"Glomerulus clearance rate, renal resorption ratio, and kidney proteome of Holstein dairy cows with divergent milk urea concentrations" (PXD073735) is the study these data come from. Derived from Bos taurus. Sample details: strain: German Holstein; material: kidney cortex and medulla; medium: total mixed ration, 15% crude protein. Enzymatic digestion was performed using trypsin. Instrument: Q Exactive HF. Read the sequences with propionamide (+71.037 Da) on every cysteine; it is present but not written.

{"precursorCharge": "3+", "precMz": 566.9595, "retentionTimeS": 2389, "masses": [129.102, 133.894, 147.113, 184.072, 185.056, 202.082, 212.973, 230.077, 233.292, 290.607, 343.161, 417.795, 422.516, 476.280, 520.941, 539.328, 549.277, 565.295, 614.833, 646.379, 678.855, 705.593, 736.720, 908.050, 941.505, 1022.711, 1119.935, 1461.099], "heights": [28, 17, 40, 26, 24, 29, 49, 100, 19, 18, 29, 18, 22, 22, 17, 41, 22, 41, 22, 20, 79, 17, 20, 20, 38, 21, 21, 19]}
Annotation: {"y(1)+": 147.113, "y(6)+": 646.379, "y(9)+": 941.505, "y(11)++": 565.295, "y(12)++": 614.833, "y(14)++": 678.855, "b(2)+": 230.077, "b(3)+": 343.161, "y(1)-H2O+": 129.102, "a(2)+": 202.082}
Interpretation: NDIGAVSTTGHGESILK, fairly confident
Chemical formula: C71H119N21O27 | Calculated mass: 1697.8584 Da | Precursor mass error: -1.0 ppm | Intensity explained: 51% | Bond coverage: 7 of 16 | From protein: Isoaspartyl peptidase/L-asparaginase (ASRGL1, Q32LE5) | Residues: 211-227 | Taxon: Bos taurus | Neutral mass: 1697.857 Da | Cleavage: one end was not made by the enzyme